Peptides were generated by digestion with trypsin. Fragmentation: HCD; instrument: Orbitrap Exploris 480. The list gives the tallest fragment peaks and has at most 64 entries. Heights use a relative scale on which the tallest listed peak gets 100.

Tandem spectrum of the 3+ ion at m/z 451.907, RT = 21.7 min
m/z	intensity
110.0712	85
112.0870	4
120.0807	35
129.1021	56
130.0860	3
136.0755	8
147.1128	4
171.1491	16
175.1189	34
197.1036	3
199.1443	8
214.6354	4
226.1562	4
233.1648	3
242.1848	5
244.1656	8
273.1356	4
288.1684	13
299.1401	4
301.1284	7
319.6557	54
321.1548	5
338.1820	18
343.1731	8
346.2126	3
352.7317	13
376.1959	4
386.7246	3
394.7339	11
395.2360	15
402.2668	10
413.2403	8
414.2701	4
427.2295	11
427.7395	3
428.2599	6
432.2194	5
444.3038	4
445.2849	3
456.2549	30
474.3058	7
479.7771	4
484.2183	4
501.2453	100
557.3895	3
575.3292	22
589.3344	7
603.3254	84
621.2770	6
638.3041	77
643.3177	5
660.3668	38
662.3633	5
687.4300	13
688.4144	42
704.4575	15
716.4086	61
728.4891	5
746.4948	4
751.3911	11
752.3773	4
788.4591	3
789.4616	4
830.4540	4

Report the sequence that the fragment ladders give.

Precursor m/z 451.907 at 3+ works out to 1352.699 Da neutral mass.

y ions in order from the C-terminus, measured from water plus a proton (19.018):
y1 175.1189: +156.1011 = R
y2 338.1820: +163.0631 = Y
y3 501.2453: +163.0633 = Y
y4 638.3041: +137.0588 = H
y5 751.3911: +113.0870 = L/I
MH+ minus the last y ion: 602.32 = a gap, left open

b-ion ladder, read starting at the N-terminus, from a single proton (1.007):
b 343.1731: +342.1658 = tentatively R + W, order unknown
b 456.2549: +113.0818 = L/I
b 603.3254: +147.0705 = F
b 716.4086: +113.0832 = L/I

Together the steps give (342.1658 Da)LFLHYYR, with each open stretch written as its mass. Each L may be isoleucine.

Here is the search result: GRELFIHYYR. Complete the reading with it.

342.1658 Da is GRE, whose residues add up to 342.165.
Whole peptide: calculated 1352.699 Da, measured 1352.699.

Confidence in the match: confident
Identified fragments: 501.2453 y3+; 110.0712 immonium H; 603.3254 b5+; 638.3041 y4+; 716.4086 b6+; 319.6557 y4++; 688.4144 a6+; 120.0807 immonium F; 175.1189 y1+; 456.2549 b4+; 575.3292 a5+; 338.1820 y2+; 751.3911 y5+; 136.0755 immonium Y; 343.1731 b3+; 301.1284 internal HY; 428.2599 a4+; 621.2770 y4-NH3+; 321.1548 y2-NH3+; 376.1959 y5++; 112.0870 immonium R-NH3; 273.1356 internal HY-CO; 484.2183 y3-NH3+; 197.1036 b2-NH3+
Apparently also in the isolation window: VVFIIRR/2 at m/z 451.80, with 199.1443 b2+; 346.2126 b3+; 444.3038 y3+; 557.3895 y4+; 704.4575 y5+